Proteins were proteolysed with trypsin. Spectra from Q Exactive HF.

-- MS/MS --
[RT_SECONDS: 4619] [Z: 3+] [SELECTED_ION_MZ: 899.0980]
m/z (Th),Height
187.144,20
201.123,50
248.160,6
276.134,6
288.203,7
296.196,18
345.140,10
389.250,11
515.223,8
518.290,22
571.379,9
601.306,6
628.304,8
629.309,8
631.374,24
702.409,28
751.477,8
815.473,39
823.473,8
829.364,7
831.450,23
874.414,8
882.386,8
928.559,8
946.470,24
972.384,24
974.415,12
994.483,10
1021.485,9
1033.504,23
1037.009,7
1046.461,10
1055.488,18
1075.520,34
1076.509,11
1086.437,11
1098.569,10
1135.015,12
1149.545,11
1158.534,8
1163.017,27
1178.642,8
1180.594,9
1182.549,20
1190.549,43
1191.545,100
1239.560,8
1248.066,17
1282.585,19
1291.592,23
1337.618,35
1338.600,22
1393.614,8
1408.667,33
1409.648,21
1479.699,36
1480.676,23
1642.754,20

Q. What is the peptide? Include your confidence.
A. LSLGGGTLGC[Carbamidomethyl]HYAAFDEDEAIETIR, very strong, 99%

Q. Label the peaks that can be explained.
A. 288.203 [y(2)], 389.250 [y(3)], 518.290 [y(4)], 631.374 [y(5)], 702.409 [y(6)], 831.450 [y(7)], 946.470 [y(8)], 1075.520 [y(9)], 1190.549 [y(10)], 1337.618 [y(11)], 1408.667 [y(12)], 1479.699 [y(13)], 1642.754 [y(14)], 1055.488 [y(18)++], 1163.017 [y(21)++], 1191.545 [y(22)++], 1248.066 [y(23)++], 1291.592 [y(24)++], 201.123 [b(2)], 1046.461 [y(18)-H2O++], 1182.549 [y(22)-H2O++], 1239.560 [y(23)-NH3++], 1282.585 [y(24)-H2O++], 296.196 [b(3)-H2O]

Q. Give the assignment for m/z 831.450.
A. For m/z 831.450, the assignment is y(7): the last 7 residues (EAIETIR), charge 1+.

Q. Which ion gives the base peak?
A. Peak at m/z 1191.545, assigned y(22)++: the last 22 residues (GGGTLGCHYAAFDEDEAIETIR), charge 2+.

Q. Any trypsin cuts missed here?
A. The peptide contains none.